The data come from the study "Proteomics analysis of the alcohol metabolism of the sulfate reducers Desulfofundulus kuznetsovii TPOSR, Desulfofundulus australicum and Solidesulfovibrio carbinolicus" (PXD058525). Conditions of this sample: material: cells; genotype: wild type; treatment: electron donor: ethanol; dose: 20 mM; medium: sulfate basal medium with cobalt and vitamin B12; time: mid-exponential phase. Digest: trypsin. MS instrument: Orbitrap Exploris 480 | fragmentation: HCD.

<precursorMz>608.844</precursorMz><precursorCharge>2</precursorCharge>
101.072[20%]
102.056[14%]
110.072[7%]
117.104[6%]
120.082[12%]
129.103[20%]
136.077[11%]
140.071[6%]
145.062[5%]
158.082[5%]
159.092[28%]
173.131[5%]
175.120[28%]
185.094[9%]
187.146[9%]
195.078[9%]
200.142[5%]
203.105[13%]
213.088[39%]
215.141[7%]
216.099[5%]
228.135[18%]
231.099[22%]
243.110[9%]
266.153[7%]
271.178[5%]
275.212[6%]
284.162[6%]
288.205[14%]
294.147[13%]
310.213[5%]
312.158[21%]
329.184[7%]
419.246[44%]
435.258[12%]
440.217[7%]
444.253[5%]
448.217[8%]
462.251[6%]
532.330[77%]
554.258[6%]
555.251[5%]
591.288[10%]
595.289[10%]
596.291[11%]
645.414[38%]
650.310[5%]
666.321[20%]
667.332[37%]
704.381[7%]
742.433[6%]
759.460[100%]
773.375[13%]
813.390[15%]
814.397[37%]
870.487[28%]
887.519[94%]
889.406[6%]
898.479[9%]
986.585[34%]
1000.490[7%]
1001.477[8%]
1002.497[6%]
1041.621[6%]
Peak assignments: 175.12 y_1 +R, 288.21 y_2 +L, 419.25 y_3 +M, 532.33 y_4 +L, 645.41 y_5 +I, 759.46 y_6 +N, 887.52 y_7 +Q, 986.59 y_8 +V, 231.10 b_2 +ET, 271.18 y_2-NH3, 742.43 y_6-NH3, 870.49 y_7-NH3, 213.09 b_2-H2O, 312.16 b_3-H2O, 440.22 b_4-H2O, 554.26 b_5-H2O, 102.06 a_1, 203.11 a_2, 200.14 internal VQ-CO, 228.14 internal VQ, 243.11 internal QN, 329.18 internal TVQ, 101.07 immonium Q
Possible identities:
- ETVQNILMLR, very high
PTMs: none
Calculated monoisotopic mass: 1215.6645 Da
Intensity explained: 61%
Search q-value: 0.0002
Protein match: Glucose-6-phosphate 1-dehydrogenase (zwf, A0A4P6HU13)
Protein positions: 214-223
Neutral mass: 1215.673 Da
Probably co-isolated: SGAWFAFGSER (2+, m/z 607.79): 145.06 b_2, 216.10 b_3, 448.22 y_4, 595.29 y_5, 666.32 y_6, 813.39 y_7